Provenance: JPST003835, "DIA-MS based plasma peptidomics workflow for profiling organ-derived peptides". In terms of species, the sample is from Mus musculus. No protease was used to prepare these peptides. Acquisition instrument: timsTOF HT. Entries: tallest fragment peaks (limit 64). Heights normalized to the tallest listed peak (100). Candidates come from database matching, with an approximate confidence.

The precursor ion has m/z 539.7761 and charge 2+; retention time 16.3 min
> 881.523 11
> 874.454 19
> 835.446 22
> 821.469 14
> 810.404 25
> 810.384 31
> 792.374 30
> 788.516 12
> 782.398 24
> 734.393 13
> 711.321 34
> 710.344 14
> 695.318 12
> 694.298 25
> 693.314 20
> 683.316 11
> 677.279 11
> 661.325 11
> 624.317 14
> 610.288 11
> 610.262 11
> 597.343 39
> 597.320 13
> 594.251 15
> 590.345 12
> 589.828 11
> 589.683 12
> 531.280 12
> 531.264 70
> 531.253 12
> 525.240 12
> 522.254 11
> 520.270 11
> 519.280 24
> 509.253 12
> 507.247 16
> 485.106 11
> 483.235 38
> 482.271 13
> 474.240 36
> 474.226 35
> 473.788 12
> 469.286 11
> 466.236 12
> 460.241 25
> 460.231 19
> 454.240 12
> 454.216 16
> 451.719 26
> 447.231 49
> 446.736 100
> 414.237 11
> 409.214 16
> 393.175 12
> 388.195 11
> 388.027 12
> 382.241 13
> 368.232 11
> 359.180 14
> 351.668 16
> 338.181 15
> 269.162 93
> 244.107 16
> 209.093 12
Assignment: WGTHQTVHL - near certain
Modified residues: none
Precursor error: +1.9 ppm
Explained intensity: 48%
Protein: Pre-mRNA-processing-splicing factor 8 (Prpf8, Q99PV0)
Residues: 2151-2159
Taxon: Mus musculus
Precursor neutral mass: 1077.538 Da
Residues the ladder does not order: none
Fragment annotation:
> 881.523 11 <unassigned>
> 874.454 19 <y8-H2O>
> 835.446 22 <y7>
> 821.469 14 <unassigned>
> 810.404 25 <unassigned>
> 810.384 31 <b7>
> 792.374 30 <b7-H2O>
> 788.516 12 <unassigned>
> 782.398 24 <a7>
> 734.393 13 <y6>
> 711.321 34 <b6>
> 710.344 14 <unassigned>
> 695.318 12 <unassigned>
> 694.298 25 <b6-NH3>
> 693.314 20 <b6-H2O>
> 683.316 11 <unassigned>
> 677.279 11 <unassigned>
> 661.325 11 <unassigned>
> 624.317 14 <unassigned>
> 610.288 11 <unassigned>
> 610.262 11 <b5>
> 597.343 39 <y5>
> 597.320 13 <unassigned>
> 594.251 15 <unassigned>
> 590.345 12 <unassigned>
> 589.828 11 <unassigned>
> 589.683 12 <unassigned>
> 531.280 12 <unassigned>
> 531.264 70 <p-NH3^2>
> 531.253 12 <unassigned>
> 525.240 12 <unassigned>
> 522.254 11 <unassigned>
> 520.270 11 <unassigned>
> 519.280 24 <unassigned>
> 509.253 12 <unassigned>
> 507.247 16 <unassigned>
> 485.106 11 <unassigned>
> 483.235 38 <unassigned>
> 482.271 13 <unassigned>
> 474.240 36 <unassigned>
> 474.226 35 <b8^2>
> 473.788 12 <unassigned>
> 469.286 11 <y4>
> 466.236 12 <unassigned>
> 460.241 25 <unassigned>
> 460.231 19 <unassigned>
> 454.240 12 <unassigned>
> 454.216 16 <unassigned>
> 451.719 26 <unassigned>
> 447.231 49 <unassigned>
> 446.736 100 <y8^2>
> 414.237 11 <unassigned>
> 409.214 16 <y7-H2O^2>
> 393.175 12 <unassigned>
> 388.195 11 <unassigned>
> 388.027 12 <unassigned>
> 382.241 13 <unassigned>
> 368.232 11 <y3>
> 359.180 14 <unassigned>
> 351.668 16 <unassigned>
> 338.181 15 <int. TVH>
> 269.162 93 <y2>
> 244.107 16 <b2>
> 209.093 12 <unassigned>